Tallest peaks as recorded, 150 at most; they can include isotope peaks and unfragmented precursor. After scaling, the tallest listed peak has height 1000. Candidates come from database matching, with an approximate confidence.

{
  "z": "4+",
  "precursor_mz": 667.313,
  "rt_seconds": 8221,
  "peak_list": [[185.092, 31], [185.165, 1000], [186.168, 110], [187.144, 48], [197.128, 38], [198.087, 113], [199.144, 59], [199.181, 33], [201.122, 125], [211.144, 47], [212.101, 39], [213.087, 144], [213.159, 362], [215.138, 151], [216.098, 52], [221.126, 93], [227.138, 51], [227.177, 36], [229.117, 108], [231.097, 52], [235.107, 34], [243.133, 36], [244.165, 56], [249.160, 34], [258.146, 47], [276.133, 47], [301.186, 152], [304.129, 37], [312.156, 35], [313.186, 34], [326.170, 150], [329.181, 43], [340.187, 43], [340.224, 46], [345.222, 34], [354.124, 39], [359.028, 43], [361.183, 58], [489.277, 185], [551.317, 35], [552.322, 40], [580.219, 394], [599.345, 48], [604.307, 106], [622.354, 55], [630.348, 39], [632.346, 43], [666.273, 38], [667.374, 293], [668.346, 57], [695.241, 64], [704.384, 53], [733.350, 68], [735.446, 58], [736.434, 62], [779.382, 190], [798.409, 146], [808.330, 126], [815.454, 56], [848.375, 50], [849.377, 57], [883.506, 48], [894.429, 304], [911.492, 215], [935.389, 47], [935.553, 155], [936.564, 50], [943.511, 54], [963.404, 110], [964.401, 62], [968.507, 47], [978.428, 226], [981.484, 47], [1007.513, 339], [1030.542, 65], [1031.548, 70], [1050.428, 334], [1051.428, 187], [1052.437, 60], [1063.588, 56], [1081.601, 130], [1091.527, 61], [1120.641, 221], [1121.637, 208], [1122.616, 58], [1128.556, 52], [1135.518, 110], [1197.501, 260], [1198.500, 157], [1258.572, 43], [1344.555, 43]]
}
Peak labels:
y3+: 361.18
y4+: 489.28
y5+: 604.31
y6+: 733.35
y7+: 848.38
y8+: 963.40
y9+: 1050.43
y10+: 1197.50
y11+: 1344.56
y15++: 935.39
b2+: 213.16
a2+: 185.17
a2+ isotope: 186.17
y8+ isotope: 964.40
y9+ isotope: 1051.43
y9+ 2nd isotope: 1052.44
y10+ isotope: 1198.50
Candidate peptides:
1. IVETLIQHSDWFFSDDEDKGER (very high, 99%)
Formula: C118H172N30O41; Matched intensity: 33%; Backbone bonds with an ion: 11 of 21; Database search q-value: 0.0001; Source protein: Rho GTPase-activating protein 23 (Arhgap23, Q69ZH9); Position in protein: 1081-1102; Organism: Mus musculus; Order not shown by the fragments: I1-V2, E3-Q7, H8-W11, G20-R22
Apparently also in the isolation window: LVGQSIIAYLQK (2+, m/z 666.90): y4+ 551.32, y5+ 622.35, y8+ 935.55, y10+ 1120.64

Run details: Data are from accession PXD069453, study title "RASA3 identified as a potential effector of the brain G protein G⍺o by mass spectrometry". Sample species: Mus musculus. Protein cleavage by trypsin. Acquisition instrument: Q Exactive Plus.